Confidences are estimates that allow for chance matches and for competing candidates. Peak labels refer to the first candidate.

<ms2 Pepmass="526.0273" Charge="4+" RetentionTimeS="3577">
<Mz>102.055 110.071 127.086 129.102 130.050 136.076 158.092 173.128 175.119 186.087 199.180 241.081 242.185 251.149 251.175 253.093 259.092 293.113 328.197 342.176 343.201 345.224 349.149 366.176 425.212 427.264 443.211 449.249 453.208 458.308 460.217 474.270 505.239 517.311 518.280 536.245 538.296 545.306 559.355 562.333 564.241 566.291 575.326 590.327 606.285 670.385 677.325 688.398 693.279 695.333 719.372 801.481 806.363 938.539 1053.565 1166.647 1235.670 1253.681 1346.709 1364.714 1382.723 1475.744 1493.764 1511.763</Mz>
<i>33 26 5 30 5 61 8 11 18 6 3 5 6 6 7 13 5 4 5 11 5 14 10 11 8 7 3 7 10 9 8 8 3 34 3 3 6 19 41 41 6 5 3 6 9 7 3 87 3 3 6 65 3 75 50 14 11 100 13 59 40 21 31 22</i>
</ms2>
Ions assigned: {"175.12": "y1 +R", "345.22": "y2 +K[+42.0106]", "458.31": "y3 +L", "559.36": "y4 +T", "688.40": "y5 +E", "801.48": "y6 +L", "938.54": "y7 +H", "1053.57": "y8 +D", "1166.65": "y9 +L", "1253.68": "y10 +S", "1382.72": "y11 +E", "1511.76": "y12 +E", "242.19": "b2 +IK", "427.26": "b4 +NA", "590.33": "b5 +Y", "719.37": "b6 +E", "158.09": "y1-NH3", "328.20": "y2-NH3", "670.39": "y5-H2O", "518.28": "y8-H2O++", "1235.67": "y10-H2O", "1364.71": "y11-H2O", "1493.76": "y12-H2O", "562.33": "a5", "186.09": "internal-NA", "241.08": "internal-EE-H2O", "251.15": "internal-HL", "253.09": "internal-DH", "259.09": "internal-EE", "293.11": "internal-YE", "349.15": "internal-NAY", "366.18": "internal-LDH", "453.21": "internal-SLDH", "102.06": "E immonium", "110.07": "H immonium", "136.08": "Y immonium"}
Best hit: IKNAYEESLDHLETLK[+42.0106]R (99%)
Mods: acetylation on K16
Formula: C92H149N25O31
Organism: Mus musculus
Precursor neutral mass: 2100.080 Da

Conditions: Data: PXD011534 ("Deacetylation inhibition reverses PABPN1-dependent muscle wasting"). The sample comes from Mus musculus. Recorded for this sample: genotype: PABPN1 knockdown (shRNA); extract: acetyl-lysine peptide enrichment. Digestion was done with trypsin. The instrument used was Q Exactive.